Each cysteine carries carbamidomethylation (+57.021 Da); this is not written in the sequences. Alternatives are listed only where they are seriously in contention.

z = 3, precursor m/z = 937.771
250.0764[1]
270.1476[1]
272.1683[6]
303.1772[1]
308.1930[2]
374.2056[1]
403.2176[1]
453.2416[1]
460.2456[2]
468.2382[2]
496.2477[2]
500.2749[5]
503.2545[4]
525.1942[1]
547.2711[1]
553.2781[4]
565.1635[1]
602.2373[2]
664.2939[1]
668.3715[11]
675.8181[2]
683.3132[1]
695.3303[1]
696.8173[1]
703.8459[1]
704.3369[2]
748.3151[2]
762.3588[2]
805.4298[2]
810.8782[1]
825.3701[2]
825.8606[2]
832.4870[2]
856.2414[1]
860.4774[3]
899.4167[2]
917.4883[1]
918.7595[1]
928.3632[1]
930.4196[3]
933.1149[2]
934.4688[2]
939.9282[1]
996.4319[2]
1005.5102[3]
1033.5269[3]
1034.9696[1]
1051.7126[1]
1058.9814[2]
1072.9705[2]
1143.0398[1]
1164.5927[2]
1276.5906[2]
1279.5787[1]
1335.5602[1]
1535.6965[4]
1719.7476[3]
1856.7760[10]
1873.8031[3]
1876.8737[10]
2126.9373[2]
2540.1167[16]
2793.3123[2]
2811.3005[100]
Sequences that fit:
#1 RPGGAGGPPIGDEDEGGEASAEHPAVEPR [0.99]
PTMs: none
Theoretical neutral mass: 2810.2856 Da
Matched intensity: 31%
Cleavages seen: 15 of 28
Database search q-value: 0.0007
Protein match: Protein phosphatase 1 regulatory subunit 12C (Ppp1r12c, Q3UMT1)
Position in protein: 368-396
Order not shown by the fragments: R1-P2, G3-G7, D12-E13, G16-A19, P24-A25, V26-E27, P28-R29
Peak identities: y(2)+ +PR 272.1683 | y(4)+ +VE 500.2749 | y(6)+ +PA 668.3715 | y(7)+ +H 805.4298 | y(7)++ 403.2176 | y(8)+ +E 934.4688 | y(9)+ +A 1005.5102 | y(9)++ 503.2545 | y(14)++ 703.8459 | y(15)+ +E 1535.6965 | y(16)++ +D 825.8606 | y(27)++ 1279.5787 | b(7)+ 553.2781 | b(9)++ +PP 374.2056 | b(10)+ +I 860.4774 | b(11)+ +G 917.4883 | b(14)+ +DED 1276.5906 | b(19)+ 1719.7476 | b(27)+ 2540.1167 | y(14)-NH3++ 695.3303 | y(21)-NH3++ 1072.9705 | b(21)-H2O++ 930.4196 | b(23)-NH3+ 2126.9373 | PPI internal 308.1930

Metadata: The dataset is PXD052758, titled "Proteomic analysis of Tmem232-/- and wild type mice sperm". Taxon: Mus musculus. Experimental condition: material: sperm from caudal epididymis; time: 8 weeks old; multiplexed genotypes: Tmem232 knockout and wild type. Protease for the digest: trypsin. Spectra were acquired on timsTOF Pro. Processing: isotope clusters collapsed and converted to charge 1; other peaks left as measured.